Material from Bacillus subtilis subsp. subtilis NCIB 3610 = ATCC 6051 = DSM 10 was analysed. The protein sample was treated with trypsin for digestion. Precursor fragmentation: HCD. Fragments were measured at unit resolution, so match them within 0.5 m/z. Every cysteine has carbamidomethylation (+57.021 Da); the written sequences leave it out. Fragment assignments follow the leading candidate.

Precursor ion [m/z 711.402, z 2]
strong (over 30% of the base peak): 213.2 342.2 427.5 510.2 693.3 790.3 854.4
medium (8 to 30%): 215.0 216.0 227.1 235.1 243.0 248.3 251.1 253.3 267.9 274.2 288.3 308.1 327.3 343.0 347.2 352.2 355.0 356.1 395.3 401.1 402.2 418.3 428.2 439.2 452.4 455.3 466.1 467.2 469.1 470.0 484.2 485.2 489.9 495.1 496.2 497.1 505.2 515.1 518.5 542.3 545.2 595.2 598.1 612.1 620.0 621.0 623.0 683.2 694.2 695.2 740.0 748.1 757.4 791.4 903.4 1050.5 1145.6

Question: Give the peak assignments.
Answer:
  288.3 y2 +LR
  402.2 y3 +N
  757.4 y6 +HAM(+15.99)
  854.4 y7 +P
  427.5 y7(2+)
  213.2 b2 +LV
  342.2 b3 +E
  455.3 b4 +L

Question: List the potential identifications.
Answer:
1. LVELLPHAM(+15.99)NLR - 99%

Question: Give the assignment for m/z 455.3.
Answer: m/z 455.3 is due to b4, that is, the first 4 residues (LVEL), charge 1+.

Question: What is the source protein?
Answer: Putative carbonic anhydrase YtiB (ytiB, O34872), residues 43 to 54.

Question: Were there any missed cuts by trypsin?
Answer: No, none.